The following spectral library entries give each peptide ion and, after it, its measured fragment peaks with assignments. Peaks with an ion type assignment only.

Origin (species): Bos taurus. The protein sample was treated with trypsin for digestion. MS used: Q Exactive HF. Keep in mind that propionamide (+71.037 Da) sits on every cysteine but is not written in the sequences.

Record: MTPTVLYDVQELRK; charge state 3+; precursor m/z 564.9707
129.103:40 <y(1)-18>
136.076:49 <imm Y>
147.113:40 <y(1)>
205.101:100 <a(2)>
233.096:68 <b(2)>
280.166:51 <internal PTV-18>
298.177:48 <internal PTV>
303.211:17 <y(2)>
337.203:13 <y(5)^2>
386.738:12 <y(6)^2>
411.258:25 <internal PTVL>
416.297:25 <y(3)>
487.611:56 <y(12)^3>
525.781:20 <y(8)^2>
526.285:26 <y(8)^2+i>
545.339:22 <y(4)>
582.322:46 <y(9)^2>
631.856:57 <y(10)^2>
673.400:62 <y(5)>
682.381:36 <y(11)^2>
689.349:24 <internal PTVLYD>
730.910:75 <y(12)^2>
772.474:24 <y(6)>
869.486:33 <y(7)-18>
887.490:43 <y(7)>
1050.560:85 <y(8)>
1163.644:63 <y(9)>
1262.693:13 <y(10)>
Est. probability: 99%

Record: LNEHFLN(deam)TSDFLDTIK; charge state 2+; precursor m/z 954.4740
147.113:60 <y(1)>
187.144:14 <internal TI-28>
215.138:15 <internal TI>
228.134:18 <b(2)>
260.196:16 <y(2)>
267.108:24 <internal EH>
285.134:17 <internal HF>
361.242:25 <y(3)>
466.242:44 <a(4)>
476.270:32 <y(4)>
494.235:62 <b(4)>
613.309:35 <a(5)>
641.300:78 <b(5)>
726.396:21 <a(6)>
736.419:43 <y(6)>
754.387:52 <b(6)>
776.386:39 <y(13)^2>
897.935:24 <y(15)^2>
938.485:20 <y(8)>
945.478:32 <precursor-18^2>
1039.524:26 <y(9)>
1154.554:100 <y(10)>
1172.523:23 <b(10)>
1267.645:71 <y(11)>
1319.609:17 <b(11)>
1414.714:63 <y(12)>
Est. probability: 99%

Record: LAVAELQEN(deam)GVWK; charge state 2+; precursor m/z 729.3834
101.071:27 <imm Q>
102.056:21 <imm E>
129.103:100 <y(1)-18>
130.087:24 <y(1)-17>
143.119:34 <internal AV-28>
147.113:60 <y(1)>
157.134:32 <a(2)>
171.113:41 <internal AV>
185.128:94 <b(2)>
284.198:42 <b(3)>
300.155:32 <internal VAE>
333.191:23 <y(2)>
489.277:26 <y(4)>
604.312:36 <y(5)>
733.345:21 <y(6)>
843.410:25 <y(7)-18>
861.413:40 <y(7)>
974.495:36 <y(8)>
1103.546:28 <y(9)>
1174.566:39 <y(10)>
Est. probability: 98%

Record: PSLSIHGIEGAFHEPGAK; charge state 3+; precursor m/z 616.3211
129.102:34 <y(1)-18>
130.086:18 <y(1)-17>
147.113:28 <y(1)>
155.082:11 <internal PG>
157.097:30 <a(2)>
167.082:16 <b(2)-18>
185.092:33 <b(2)>
201.122:49 <y(2)-17>
218.149:11 <y(2)>
280.167:17 <b(3)-18>
300.156:63 <internal GIE>
318.181:19 <b(6)^2>
346.690:30 <b(7)^2>
367.197:21 <b(4)-18>
371.192:11 <internal IEGA>
372.224:100 <y(4)>
483.257:13 <y(5)-18>
501.268:16 <y(5)>
606.803:18 <y(12)^2>
638.324:15 <y(6)>
675.336:57 <y(13)^2>
692.372:12 <b(7)>
738.368:15 <b(14)^2>
775.393:28 <y(15)^2>
785.384:18 <y(7)>
831.938:13 <y(16)^2>
875.449:33 <y(17)^2>
913.449:21 <y(9)>
1042.488:24 <y(10)>
1062.559:12 <b(11)>
1212.605:24 <y(12)>
Est. probability: 99%